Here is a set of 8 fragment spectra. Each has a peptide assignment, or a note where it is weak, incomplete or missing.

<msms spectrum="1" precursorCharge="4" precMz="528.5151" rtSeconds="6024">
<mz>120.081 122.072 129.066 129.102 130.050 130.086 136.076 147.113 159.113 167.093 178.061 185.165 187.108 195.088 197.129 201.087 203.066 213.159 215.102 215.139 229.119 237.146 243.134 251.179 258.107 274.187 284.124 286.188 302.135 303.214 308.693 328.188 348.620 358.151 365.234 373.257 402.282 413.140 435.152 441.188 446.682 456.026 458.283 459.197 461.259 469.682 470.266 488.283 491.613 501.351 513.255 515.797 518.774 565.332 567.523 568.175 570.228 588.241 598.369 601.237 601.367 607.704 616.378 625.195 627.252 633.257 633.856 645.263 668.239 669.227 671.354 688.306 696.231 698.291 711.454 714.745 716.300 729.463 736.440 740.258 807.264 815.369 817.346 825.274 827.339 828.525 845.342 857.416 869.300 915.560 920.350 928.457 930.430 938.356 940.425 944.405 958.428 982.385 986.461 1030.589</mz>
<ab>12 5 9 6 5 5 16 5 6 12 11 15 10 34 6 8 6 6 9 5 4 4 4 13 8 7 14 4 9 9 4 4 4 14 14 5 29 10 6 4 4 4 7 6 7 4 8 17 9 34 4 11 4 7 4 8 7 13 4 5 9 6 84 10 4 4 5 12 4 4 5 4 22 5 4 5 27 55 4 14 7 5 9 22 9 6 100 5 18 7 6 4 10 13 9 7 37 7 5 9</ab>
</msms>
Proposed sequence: GHYTEGAELVDSVLDVVRK plus an aluminium ion in place of three protons (+23.958 Da), site not determined 0.90
Interpreted peaks:
| m/z | ion |
|---|---|
| 616.378 | y_5 |
| 729.463 | y_6 |
| 501.351 | y_4 |
| 195.088 | b_2 |
| 402.282 | y_3 |
| 716.300 | b_7 |
| 869.300 | b_8 |
| 136.076 | imm(Y) |
| 185.165 | internal LV-CO |
| 284.124 | internal VDS-H2O |
| 358.151 | b_3 |
| 365.234 | y_6(2+) |
| 251.179 | y_4(2+) |
| 588.241 | b_5 |
| 167.093 | a_2 |
| 645.263 | b_6 |
| 515.797 | y_9(2+) |
| 187.108 | internal SV |
| 302.135 | internal VDS |
| 215.102 | internal VD |
| 1030.589 | y_9 |
| 129.066 | internal GA |
| 303.214 | y_2 |
| 258.107 | internal EGA |
| 565.332 | y_10(2+) |
| 570.228 | b_5-H2O |
| 982.385 | b_9 |
| 915.560 | y_8 |
| 458.283 | y_8(2+) |
| 213.159 | internal LV |
| 828.525 | y_7 |
| 129.102 | y_1-H2O |
| 459.197 | b_4 |
| 159.113 | internal SV-CO |
| 203.066 | internal DS |
| 435.152 | b_8(2+) |
| 130.086 | y_1-NH3 |
| 698.291 | b_7-H2O |
| 147.113 | y_1 |
| 328.188 | internal LVD |
| 229.119 | internal LD |
| 598.369 | y_5-H2O |
| 308.693 | y_5(2+) |
| 688.306 | a_7 |
| 633.257 | b_12-H2O(2+) |
| 711.454 | y_6-H2O |
| 627.252 | b_6-H2O |
| 286.188 | y_2-NH3 |
| 441.188 | b_4-H2O |

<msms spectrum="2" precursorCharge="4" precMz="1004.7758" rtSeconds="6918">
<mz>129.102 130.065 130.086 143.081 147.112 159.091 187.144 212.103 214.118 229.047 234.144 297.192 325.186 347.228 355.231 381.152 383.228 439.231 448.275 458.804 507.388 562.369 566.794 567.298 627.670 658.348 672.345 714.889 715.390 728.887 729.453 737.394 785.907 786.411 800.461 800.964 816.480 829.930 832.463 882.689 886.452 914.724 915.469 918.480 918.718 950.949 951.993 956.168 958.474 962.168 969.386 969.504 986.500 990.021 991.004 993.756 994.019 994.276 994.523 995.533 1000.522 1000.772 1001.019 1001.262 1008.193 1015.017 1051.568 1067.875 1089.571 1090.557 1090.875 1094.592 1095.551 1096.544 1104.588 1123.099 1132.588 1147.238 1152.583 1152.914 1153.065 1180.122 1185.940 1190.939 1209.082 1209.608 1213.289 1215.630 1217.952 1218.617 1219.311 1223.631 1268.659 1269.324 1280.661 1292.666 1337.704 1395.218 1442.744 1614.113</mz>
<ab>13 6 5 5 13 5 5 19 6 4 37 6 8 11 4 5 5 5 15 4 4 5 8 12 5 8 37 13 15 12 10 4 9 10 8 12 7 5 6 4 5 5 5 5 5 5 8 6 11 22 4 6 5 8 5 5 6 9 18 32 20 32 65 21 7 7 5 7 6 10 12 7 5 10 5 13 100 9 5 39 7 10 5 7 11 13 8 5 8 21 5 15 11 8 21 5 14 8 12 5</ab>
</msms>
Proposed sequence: (carb)-VAFTTRIYHPNINSNGSIC(cam)LDILRSQWSPALTISK 0.80
Interpreted peaks:
| m/z | ion |
|---|---|
| 1132.588 | b_9 |
| 1001.019 | precursor-NH3(4+) iso2 |
| 234.144 | y_2 |
| 672.345 | b_11(2+) |
| 1000.772 | precursor-NH3(4+) iso1 |
| 995.533 | b_8 |
| 962.168 | y_26(3+) |
| 1001.262 | precursor-NH3(4+) iso3 |
| 1280.661 | y_23(2+) |
| 1000.522 | precursor-NH3(4+) |
| 212.103 | internal PN |
| 994.523 | y_17(2+) |
| 448.275 | y_4 |
| 1223.631 | y_22(2+) |
| 1123.099 | y_20(2+) |
| 129.102 | y_1-H2O |
| 147.112 | y_1 |
| 728.887 | b_12(2+) |
| 800.964 | y_14(2+) iso1 |
| 1442.744 | y_26(2+) |
| 347.228 | y_3 |
| 958.474 | b_17(2+) |
| 1209.082 | b_21(2+) |
| 1096.544 | b_28(3+) |
| 786.411 | b_13(2+) iso1 |
| 729.453 | y_7 |
| 1180.122 | y_21(2+) |
| 785.907 | b_13(2+) |
| 566.794 | b_9(2+) |
| 325.186 | internal PNI |
| 800.461 | y_14(2+) |
| 1015.017 | b_18(2+) |
| 1094.592 | y_19(2+) |
| 816.480 | y_8 |
| 214.118 | b_2 |
| 832.463 | b_7 |
| 1219.311 | y_32(3+) |
| 1152.583 | b_30(3+) |
| 130.086 | y_1-NH3 |
| 914.724 | y_32(4+) |
| 159.091 | imm(W) |
| 1104.588 | a_9 |
| 439.231 | internal PNIN |
| 383.228 | internal PALT |
| 886.452 | b_15(2+) |
| 143.081 | b_1 |

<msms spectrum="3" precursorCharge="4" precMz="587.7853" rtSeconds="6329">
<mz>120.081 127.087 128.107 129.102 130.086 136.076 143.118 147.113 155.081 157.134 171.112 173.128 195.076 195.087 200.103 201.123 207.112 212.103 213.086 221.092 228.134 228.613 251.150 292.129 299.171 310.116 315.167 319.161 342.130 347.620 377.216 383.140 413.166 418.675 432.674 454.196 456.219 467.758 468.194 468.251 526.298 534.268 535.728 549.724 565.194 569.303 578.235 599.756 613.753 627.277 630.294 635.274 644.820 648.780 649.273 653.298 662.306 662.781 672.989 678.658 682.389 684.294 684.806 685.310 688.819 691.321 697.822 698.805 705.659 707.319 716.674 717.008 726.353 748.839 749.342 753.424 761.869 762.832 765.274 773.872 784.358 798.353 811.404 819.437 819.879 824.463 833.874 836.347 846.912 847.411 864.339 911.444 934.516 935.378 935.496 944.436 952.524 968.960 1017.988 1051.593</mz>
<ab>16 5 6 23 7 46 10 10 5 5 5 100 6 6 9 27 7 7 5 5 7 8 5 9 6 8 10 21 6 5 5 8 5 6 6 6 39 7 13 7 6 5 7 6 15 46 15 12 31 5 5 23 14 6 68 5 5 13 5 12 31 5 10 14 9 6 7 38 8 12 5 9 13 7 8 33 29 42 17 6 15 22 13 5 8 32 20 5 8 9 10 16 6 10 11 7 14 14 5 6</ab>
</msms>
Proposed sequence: no reliable match

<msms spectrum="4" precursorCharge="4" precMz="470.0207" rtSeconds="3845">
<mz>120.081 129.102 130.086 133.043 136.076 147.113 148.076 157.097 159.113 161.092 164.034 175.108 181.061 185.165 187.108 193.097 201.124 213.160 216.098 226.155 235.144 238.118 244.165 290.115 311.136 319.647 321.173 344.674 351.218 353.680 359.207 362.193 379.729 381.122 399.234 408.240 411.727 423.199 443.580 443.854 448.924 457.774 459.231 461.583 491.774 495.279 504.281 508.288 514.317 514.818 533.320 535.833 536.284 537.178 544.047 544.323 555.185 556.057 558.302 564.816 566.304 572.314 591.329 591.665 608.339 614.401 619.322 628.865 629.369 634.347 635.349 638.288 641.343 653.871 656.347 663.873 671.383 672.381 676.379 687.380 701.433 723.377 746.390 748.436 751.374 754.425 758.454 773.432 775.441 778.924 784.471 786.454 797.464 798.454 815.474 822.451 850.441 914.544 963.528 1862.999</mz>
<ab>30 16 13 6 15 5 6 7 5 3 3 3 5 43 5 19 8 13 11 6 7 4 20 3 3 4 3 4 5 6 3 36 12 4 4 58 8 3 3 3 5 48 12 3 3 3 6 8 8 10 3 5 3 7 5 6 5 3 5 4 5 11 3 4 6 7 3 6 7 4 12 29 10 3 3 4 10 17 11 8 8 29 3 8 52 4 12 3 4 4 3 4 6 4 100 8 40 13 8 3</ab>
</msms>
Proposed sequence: SQIH(cam)DIVLVGGSTRIPK 0.50 or (cam)-SQIHDIVLVGGSTRIPK 0.15 or SQIHD(cam)IVLVGGSTRIPK 0.10
Too few site-determining ions to place the modification firmly.
Interpreted peaks for the first candidate:
| m/z | ion |
|---|---|
| 815.474 | y_8 |
| 408.240 | y_8(2+) |
| 751.374 | b_6 |
| 457.774 | y_9(2+) |
| 185.165 | internal IV-CO |
| 850.441 | b_7 |
| 638.288 | b_5 |
| 723.377 | a_6 |
| 244.165 | y_2 |
| 129.102 | y_1-H2O |
| 130.086 | y_1-NH3 |
| 914.544 | y_9 |
| 213.160 | internal IV |
| 758.454 | y_7 |
| 379.729 | y_7(2+) |
| 216.098 | b_2 |
| 514.818 | y_10(2+) iso1 |
| 514.317 | y_10(2+) |
| 963.528 | b_8 |
| 701.433 | y_6 |
| 822.451 | a_7 |
| 614.401 | y_5 |
| 157.097 | internal VG |
| 226.155 | y_2-H2O |
| 797.464 | y_8-H2O |
| 147.113 | y_1 |
| 351.218 | y_6(2+) |
| 319.647 | b_5(2+) |
| 798.454 | y_8-NH3 |
| 399.234 | y_8-H2O(2+) |
| 311.136 | b_5-NH3(2+) |
| 423.199 | internal IH(cam)D |
| 536.284 | internal IH(cam)DI |

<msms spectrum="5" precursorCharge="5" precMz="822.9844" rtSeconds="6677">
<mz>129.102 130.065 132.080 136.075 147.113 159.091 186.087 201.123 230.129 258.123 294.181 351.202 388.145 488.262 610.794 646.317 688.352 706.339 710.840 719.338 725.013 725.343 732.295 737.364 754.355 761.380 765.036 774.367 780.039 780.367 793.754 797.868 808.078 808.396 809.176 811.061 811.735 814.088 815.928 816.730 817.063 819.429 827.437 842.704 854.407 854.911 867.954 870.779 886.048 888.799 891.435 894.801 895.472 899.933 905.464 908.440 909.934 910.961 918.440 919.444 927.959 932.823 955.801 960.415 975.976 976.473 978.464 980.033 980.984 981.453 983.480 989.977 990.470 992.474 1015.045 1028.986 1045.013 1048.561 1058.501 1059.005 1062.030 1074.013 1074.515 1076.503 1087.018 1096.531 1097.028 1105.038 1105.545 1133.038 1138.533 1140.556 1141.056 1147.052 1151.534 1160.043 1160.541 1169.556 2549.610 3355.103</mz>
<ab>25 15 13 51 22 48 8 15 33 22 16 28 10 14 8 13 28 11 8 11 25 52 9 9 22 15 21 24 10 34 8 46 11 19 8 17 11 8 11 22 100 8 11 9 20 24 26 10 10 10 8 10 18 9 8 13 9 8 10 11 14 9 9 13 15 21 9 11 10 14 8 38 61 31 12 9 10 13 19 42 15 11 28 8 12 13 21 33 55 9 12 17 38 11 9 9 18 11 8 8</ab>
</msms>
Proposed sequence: KATVDDFPLC(cam)VH(cam)LVSDEYEQLSSEALEAGRIC(cam)C(cam)NK 0.20 or (cam)-KATVDDFPLC(cam)VHLVSDEYEQLSSEALEAGRIC(cam)C(cam)NK 0.05
Too few site-determining ions to place the modification firmly.
Interpreted peaks for the first candidate:
| m/z | ion |
|---|---|
| 136.075 | imm(Y) |
| 797.868 | y_14(2+) |
| 992.474 | b_17(2+) |
| 129.102 | y_1-H2O |
| 854.911 | y_15(2+) iso1 |
| 754.355 | y_13(2+) |
| 147.113 | y_1 |
| 854.407 | y_15(2+) |
| 927.959 | b_16(2+) |
| 646.317 | y_11(2+) |
| 1138.533 | b_19(2+) |
| 919.444 | b_16-NH3(2+) |
| 1074.013 | b_18(2+) |
| 918.440 | y_16(2+) |
| 978.464 | y_8 |
| 909.934 | y_16-NH3(2+) |
| 610.794 | y_10(2+) |
| 710.840 | y_12(2+) |
| 983.480 | b_17-H2O(2+) |

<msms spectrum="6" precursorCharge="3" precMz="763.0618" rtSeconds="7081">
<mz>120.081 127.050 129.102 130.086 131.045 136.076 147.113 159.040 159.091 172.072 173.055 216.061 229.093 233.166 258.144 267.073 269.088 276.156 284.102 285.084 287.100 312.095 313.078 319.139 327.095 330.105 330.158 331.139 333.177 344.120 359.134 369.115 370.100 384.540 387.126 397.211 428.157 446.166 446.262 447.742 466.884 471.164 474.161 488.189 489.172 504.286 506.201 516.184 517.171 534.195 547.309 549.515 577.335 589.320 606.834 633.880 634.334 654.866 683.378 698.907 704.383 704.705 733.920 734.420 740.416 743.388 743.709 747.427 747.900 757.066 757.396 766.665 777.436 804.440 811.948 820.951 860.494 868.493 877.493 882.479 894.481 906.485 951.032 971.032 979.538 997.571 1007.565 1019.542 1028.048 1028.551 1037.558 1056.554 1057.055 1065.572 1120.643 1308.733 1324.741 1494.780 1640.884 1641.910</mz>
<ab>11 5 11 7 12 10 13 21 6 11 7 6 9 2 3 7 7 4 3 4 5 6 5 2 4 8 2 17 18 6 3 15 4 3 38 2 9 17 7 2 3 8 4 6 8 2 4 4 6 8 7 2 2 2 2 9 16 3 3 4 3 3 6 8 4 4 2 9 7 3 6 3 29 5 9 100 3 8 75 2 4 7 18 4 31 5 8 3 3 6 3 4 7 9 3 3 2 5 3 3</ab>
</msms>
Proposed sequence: (carb)-DGNGFISSAELRHLLSTLGEK 0.85
Monoisotopic mass: 2286.1604 Da; Intensity explained: 67%; Protein match: Myosin-2 essential light chain isoform X1 (LOC113506308, A0A7E5WVS6); Protein positions: 101-121
Interpreted peaks:
| m/z | ion |
|---|---|
| 820.951 | y_15(2+) |
| 877.493 | y_16(2+) |
| 387.126 | b_4 |
| 979.538 | y_18(2+) |
| 777.436 | y_14(2+) |
| 159.040 | b_1 |
| 951.032 | y_17(2+) |
| 333.177 | y_3 |
| 369.115 | b_4-H2O |
| 147.113 | y_1 |
| 131.045 | a_1 |
| 172.072 | internal GN |
| 129.102 | y_1-H2O |
| 120.081 | imm(F) |
| 747.427 | y_7 |
| 633.880 | y_11(2+) |
| 229.093 | internal GNG |
| 811.948 | y_15-H2O(2+) |
| 534.195 | b_5 |
| 330.105 | b_3 |
| 868.493 | y_16-H2O(2+) |
| 734.420 | y_13(2+) iso1 |
| 547.309 | y_5 |
| 1057.055 | y_20-NH3(2+) iso1 |
| 130.086 | y_1-NH3 |
| 446.262 | y_4 |
| 216.061 | b_2 |
| 733.920 | y_13(2+) |
| 517.171 | b_5-NH3 |
| 1028.551 | y_19-NH3(2+) iso1 |
| 312.095 | b_3-H2O |
| 997.571 | y_9 |
| 313.078 | b_3-NH3 |
| 971.032 | y_18-NH3(2+) |
| 276.156 | y_2 |
| 506.201 | a_5 |
| 370.100 | b_4-NH3 |
| 1056.554 | y_20-NH3(2+) |
| 516.184 | b_5-H2O |
| 1640.884 | y_15 |
| 258.144 | y_2-H2O |
| 1028.048 | y_19-NH3(2+) |
| 577.335 | y_10(2+) |
| 319.139 | internal NGF |

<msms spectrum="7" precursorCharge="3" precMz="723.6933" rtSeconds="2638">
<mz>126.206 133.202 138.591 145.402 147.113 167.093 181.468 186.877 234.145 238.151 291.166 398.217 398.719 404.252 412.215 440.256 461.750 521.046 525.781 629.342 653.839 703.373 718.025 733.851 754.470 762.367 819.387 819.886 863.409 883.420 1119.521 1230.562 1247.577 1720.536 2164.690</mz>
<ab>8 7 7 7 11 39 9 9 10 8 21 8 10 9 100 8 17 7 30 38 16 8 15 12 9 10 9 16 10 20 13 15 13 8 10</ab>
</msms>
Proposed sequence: MREIVH(cam)VQAGQC(cam)GNQIGSK 0.75
Interpreted peaks:
| m/z | ion |
|---|---|
| 412.215 | b_6(2+) |
| 629.342 | b_5 |
| 525.781 | b_8(2+) |
| 291.166 | y_3 |
| 883.420 | b_15(2+) |
| 461.750 | b_7(2+) |
| 653.839 | b_11(2+) |
| 819.886 | b_14(2+) iso1 |
| 1230.562 | y_12-NH3 |
| 718.025 | precursor-NH3(3+) |
| 1247.577 | y_12 |
| 1119.521 | y_11 |
| 733.851 | b_12(2+) |
| 147.113 | y_1 |
| 234.145 | y_2 |
| 863.409 | y_8 |
| 762.367 | b_13(2+) |
| 819.387 | b_14(2+) |
| 404.252 | y_4 |
| 703.373 | y_7 |

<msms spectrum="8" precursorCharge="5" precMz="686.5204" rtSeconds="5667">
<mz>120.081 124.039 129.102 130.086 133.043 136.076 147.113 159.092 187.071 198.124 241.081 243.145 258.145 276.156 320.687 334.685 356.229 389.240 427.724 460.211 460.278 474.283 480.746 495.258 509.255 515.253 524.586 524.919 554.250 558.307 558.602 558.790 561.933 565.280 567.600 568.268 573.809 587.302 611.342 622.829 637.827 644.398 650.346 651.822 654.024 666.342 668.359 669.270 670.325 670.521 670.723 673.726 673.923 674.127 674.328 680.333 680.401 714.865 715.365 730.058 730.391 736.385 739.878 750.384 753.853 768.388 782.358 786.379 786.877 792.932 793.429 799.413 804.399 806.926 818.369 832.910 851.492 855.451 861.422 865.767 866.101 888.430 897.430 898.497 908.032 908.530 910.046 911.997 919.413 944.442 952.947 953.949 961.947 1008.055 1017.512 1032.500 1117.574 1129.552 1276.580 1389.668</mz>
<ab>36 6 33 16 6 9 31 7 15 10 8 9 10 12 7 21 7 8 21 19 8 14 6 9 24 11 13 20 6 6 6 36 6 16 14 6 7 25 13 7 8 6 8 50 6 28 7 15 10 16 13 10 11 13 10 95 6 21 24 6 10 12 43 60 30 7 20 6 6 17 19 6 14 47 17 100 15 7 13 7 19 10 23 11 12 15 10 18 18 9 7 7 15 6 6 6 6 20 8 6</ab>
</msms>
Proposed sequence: RAFVH(cam)WYVGEGM(ox)EEGEFSEAREDLAALEK 0.70
Interpreted peaks:
| m/z | ion |
|---|---|
| 832.910 | y_15(2+) |
| 680.333 | b_11(2+) |
| 651.822 | b_10(2+) |
| 739.878 | y_13(2+) |
| 558.790 | b_8(2+) |
| 120.081 | imm(F) |
| 129.102 | y_1-H2O |
| 147.113 | y_1 |
| 753.853 | b_12(2+) |
| 666.342 | y_12(2+) |
| 587.302 | b_9(2+) |
| 509.255 | b_7(2+) |
| 897.430 | y_16(2+) |
| 334.685 | b_5(2+) |
| 427.724 | b_6(2+) |
| 818.369 | b_13(2+) |
| 130.086 | y_1-NH3 |
| 961.947 | y_17(2+) |
| 187.071 | internal GE |
| 474.283 | b_4 |
| 804.399 | y_14(2+) |
| 674.127 | precursor-CH4SO(5+) iso2 |
| 276.156 | y_2 |
| 673.923 | precursor-CH4SO(5+) iso1 |
| 258.145 | y_2-H2O |
| 674.328 | precursor-CH4SO(5+) iso3 |
| 673.726 | precursor-CH4SO(5+) |
| 888.430 | y_16-H2O(2+) |
| 136.076 | imm(Y) |
| 460.278 | y_4 |
| 650.346 | b_5-H2O |
| 389.240 | y_3 |
| 159.092 | imm(W) |
| 952.947 | y_17-H2O(2+) |
| 622.829 | y_11(2+) |
| 668.359 | b_5 |
| 558.307 | y_10(2+) |
| 1017.512 | b_7 |
| 644.398 | y_6 |

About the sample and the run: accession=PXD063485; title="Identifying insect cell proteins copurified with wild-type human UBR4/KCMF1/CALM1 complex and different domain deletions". Biological source: Trichoplusia ni. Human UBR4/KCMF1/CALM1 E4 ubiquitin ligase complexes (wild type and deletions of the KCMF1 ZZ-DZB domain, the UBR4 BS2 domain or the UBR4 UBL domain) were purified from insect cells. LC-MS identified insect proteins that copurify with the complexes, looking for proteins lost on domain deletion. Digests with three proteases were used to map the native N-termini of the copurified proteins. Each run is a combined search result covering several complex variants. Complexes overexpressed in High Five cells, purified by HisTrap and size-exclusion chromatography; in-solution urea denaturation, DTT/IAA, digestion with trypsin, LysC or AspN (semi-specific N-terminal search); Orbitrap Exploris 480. The digesting enzyme was trypsin. Instrument = Orbitrap Exploris 480; fragmentation = HCD.